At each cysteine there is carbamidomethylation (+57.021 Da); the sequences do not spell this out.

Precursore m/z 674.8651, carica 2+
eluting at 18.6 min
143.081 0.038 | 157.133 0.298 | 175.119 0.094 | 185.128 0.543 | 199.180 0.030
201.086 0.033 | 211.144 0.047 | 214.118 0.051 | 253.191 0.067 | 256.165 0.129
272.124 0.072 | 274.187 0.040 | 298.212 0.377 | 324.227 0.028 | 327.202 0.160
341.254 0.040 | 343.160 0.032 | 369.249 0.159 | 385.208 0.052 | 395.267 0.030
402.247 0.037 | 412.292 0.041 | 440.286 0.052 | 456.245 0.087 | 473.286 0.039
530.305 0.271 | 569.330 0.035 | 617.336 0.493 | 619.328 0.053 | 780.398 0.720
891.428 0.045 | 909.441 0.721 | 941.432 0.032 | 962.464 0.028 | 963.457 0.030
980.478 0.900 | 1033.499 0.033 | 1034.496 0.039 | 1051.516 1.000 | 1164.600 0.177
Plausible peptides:
1. ALIAAQ[Deamidated]YSGAQVR	secure, 99%
Mods: deamidation on Q6; Formula: C59H97N17O19; Calculated monoisotopic mass: 1347.7147 Da; Mass error: +0.7 ppm; Share of listed intensity explained: 91%; Bonds covered: 11 of 12; Protein match: Elongation factor 1-gamma (EEF1G, P26641); Residues: 18-30; Protein's organism: Homo sapiens; Measured neutral mass: 1347.716 Da; Order not fixed by the main ion series: A1-L2
Marked peaks: 143.08 AA internal, 157.13 a2+, 175.12 y1+, 185.13 b2+, 201.09 AQ[Deamidated] internal, 256.17 IAA internal, 272.12 AAQ[Deamidated] internal, 274.19 y2+, 298.21 b3+, 341.25 a4+, 369.25 b4+, 385.21 IAAQ[Deamidated] internal, 402.25 y3+, 412.29 a5+, 440.29 b5+, 473.29 y4+, 530.31 y5+, 569.33 b6+, 617.34 y6+, 780.40 y7+, 891.43 y8-H2O+, 909.44 y8+, 962.46 y9-H2O+, 963.46 y9-NH3+, 980.48 y9+, 1033.50 y10-H2O+, 1034.50 y10-NH3+, 1051.52 y10+, 1164.60 y11+

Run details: This sample is of Homo sapiens origin. Conditions of this sample: run type: fraction series; strain: HEK293; material: cells; fraction: 21. Proteins were cut into peptides with trypsin. How were the ions fragmented? By HCD.